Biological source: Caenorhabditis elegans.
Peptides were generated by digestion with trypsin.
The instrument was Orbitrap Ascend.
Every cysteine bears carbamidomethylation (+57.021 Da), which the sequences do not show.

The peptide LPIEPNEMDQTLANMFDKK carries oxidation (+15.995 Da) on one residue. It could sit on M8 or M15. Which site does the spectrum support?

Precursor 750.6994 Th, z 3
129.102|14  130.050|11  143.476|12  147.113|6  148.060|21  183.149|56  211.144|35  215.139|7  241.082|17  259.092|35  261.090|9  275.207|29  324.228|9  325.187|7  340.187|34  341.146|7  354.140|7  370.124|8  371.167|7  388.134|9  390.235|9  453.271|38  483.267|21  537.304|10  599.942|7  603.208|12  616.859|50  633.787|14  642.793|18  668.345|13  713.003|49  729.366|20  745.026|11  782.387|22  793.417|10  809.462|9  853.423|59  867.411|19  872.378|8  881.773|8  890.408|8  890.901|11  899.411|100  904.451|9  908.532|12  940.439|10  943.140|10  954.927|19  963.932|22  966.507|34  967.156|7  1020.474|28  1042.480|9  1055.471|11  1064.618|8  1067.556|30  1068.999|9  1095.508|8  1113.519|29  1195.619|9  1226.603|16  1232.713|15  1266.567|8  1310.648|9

Placement on M8 fits y7 at 853.423, y8 at 966.507 and y9 at 1067.556; placement on M15 does not. Assigned site M8: LPIEPNEM(+15.99)DQTLANMFDKK.

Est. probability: 99%
Peaks accounted for:
129.102	y1-18
147.113	y1
183.149	a2
211.144	b2
215.139	TL internal
275.207	y2
324.228	b3
340.187	PIE internal
341.146	EPN internal
390.235	y3
453.271	b4
537.304	y4
603.208	PNEM(+15.99)D internal
668.345	y5
713.003	y18(3+)
729.366	precursor-64(3+)
745.026	precursor-17(3+)
782.387	y6
853.423	y7
867.411	y15-64(2+)
890.408	y15-18(2+)
890.901	y15-17(2+)
899.411	y15(2+)
940.439	b8
954.927	y16-18(2+)
963.932	y16(2+)
966.507	y8
1020.474	y17(2+)
1055.471	b9
1067.556	y9
1068.999	y18(2+)
1195.619	y10
1266.567	b11-18
1310.648	y11
Likely interfering peptide: GAGGQPTTSDLGAIVEEEEMEE, 3+, precursor 750.33. Ions: y1 148.060, b5 371.167, b10 872.378, b12 1042.480, b13 1113.519, b14 1226.603